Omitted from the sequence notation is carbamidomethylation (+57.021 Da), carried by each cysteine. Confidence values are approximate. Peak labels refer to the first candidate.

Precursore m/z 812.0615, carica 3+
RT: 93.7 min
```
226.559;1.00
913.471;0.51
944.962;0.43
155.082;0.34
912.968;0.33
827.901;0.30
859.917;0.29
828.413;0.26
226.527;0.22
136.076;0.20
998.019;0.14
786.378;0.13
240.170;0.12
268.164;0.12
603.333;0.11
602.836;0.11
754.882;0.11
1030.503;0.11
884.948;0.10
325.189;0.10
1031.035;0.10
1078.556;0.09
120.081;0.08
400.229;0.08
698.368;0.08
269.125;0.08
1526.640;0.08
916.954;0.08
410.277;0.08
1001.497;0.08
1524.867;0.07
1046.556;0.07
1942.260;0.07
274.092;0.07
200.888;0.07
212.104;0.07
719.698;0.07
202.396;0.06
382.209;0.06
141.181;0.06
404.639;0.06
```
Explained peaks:
120.081,Imm-F
136.076,Imm-Y
268.164,internal PGI
325.189,internal PGIG
400.229,y4
786.378,y14^2
859.917,y15^2
912.968,y17-CH4SO^2
913.471,y17-CH4SO^2 M+1
944.962,y17^2
1001.497,y18^2
1078.556,y20^2
Call: YDPGIGIFGMDFYVVM(ox)GRPGAR, probability 0.45 / YDPGIGIFGM(ox)DFYVVMGRPGAR, probability 0.45
These differ only in where the modification sits.

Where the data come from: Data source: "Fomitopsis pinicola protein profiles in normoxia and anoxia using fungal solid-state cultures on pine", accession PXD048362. Sample organism: Fomitopsis pinicola. Cleaved with trypsin. Source instrument: Orbitrap Exploris 480.